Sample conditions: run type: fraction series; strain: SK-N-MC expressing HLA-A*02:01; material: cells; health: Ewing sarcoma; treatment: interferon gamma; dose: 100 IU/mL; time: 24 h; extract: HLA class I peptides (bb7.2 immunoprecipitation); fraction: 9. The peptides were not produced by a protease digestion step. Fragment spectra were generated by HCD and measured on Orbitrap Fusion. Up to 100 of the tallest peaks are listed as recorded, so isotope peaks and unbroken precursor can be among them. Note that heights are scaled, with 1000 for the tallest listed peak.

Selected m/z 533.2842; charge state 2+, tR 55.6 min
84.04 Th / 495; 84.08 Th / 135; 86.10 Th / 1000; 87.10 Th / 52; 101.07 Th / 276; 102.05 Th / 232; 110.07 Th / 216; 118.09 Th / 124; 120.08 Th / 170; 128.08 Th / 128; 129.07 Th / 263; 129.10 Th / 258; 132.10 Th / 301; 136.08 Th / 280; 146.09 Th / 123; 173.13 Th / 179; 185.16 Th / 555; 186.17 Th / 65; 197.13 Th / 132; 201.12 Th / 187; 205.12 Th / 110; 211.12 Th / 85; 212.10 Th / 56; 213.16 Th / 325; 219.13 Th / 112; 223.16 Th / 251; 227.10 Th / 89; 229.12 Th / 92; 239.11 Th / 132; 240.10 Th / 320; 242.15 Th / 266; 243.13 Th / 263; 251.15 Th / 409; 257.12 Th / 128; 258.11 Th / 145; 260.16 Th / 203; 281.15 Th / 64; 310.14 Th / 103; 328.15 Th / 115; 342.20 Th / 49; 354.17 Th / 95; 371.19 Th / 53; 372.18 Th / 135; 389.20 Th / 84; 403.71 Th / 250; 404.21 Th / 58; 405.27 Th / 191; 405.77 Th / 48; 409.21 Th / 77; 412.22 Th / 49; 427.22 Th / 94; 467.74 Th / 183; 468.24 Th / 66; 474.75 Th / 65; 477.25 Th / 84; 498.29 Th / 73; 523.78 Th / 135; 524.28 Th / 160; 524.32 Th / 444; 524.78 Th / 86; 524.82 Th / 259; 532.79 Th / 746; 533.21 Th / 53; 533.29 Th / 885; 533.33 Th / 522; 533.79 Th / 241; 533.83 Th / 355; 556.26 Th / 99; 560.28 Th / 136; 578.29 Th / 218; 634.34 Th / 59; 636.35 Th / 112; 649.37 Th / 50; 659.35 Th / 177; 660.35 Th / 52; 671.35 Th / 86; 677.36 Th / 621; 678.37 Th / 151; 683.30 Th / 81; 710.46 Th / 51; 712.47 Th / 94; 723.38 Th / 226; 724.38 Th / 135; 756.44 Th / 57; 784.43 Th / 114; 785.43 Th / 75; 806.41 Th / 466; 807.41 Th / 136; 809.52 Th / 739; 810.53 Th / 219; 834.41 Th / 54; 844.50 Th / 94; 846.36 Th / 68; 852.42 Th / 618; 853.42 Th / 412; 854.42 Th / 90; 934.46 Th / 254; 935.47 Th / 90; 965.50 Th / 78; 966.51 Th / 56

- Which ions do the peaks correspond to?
  86.10 [imm(L/I)] | 677.36 [b6] | 84.04 [imm(E-H2O)] | 806.41 [b7] | 251.15 [b2] | 132.10 [y1] | 101.07 [imm(Q)] | 242.15 [y2-H2O] | 243.13 [y2-NH3] | 934.46 [b8] | 223.16 [a2] | 403.71 [b7++] | 102.05 [imm(E)] | 578.29 [b5] | 110.07 [imm(H)] | 260.16 [y2] | 467.74 [b8++] | 659.35 [b6-H2O] | 524.28 [prec-H2O++] | 678.37 [b6 isotope] | 807.41 [b7 isotope] | 560.28 [b5-H2O] | 372.18 [y3-NH3] | 328.15 [PET internal] | 310.14 [PET-H2O internal] | 556.26 [PETVE internal] | 427.22 [PETV internal] | 935.47 [b8 isotope] | 524.78 [prec-H2O++ isotope] | 389.20 [y3] | 477.25 [b4] | 468.24 [b8++ isotope] | 404.21 [b7++ isotope] | 371.19 [y3-H2O] | 660.35 [b6-H2O isotope] | 87.10 [imm(L/I) isotope] | 649.37 [a6]

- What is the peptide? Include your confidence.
  HLPETVEQL (99%)